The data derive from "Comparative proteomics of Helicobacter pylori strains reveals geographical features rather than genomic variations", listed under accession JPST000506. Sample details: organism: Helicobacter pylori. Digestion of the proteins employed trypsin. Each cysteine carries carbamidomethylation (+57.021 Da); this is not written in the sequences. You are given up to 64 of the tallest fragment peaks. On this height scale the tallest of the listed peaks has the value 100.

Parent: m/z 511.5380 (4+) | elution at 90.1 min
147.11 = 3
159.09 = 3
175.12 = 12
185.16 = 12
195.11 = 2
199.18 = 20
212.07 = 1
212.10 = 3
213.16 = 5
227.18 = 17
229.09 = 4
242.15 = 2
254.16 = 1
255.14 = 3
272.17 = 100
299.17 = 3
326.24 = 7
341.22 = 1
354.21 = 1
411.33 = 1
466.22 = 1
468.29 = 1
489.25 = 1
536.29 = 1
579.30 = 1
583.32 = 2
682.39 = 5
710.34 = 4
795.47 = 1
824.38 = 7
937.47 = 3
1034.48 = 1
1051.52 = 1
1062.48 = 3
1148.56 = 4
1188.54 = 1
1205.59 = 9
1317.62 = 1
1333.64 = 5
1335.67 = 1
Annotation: 272.17 y2+; 199.18 a2+; 227.18 b2+; 185.16 int. LV-CO; 175.12 y1+; 326.24 b3+; 213.16 int. LV; 255.14 y2-NH3+; 212.10 int. PN; 299.17 int. IQG; 242.15 int. IQ; 254.16 y2-H2O+; 466.22 int. GHRD; 341.22 int. VIQ
Leading candidate: ILVIQGPNLNMLGHRDPR
Certainty: 0.60
Not ruled out: something else (0.40)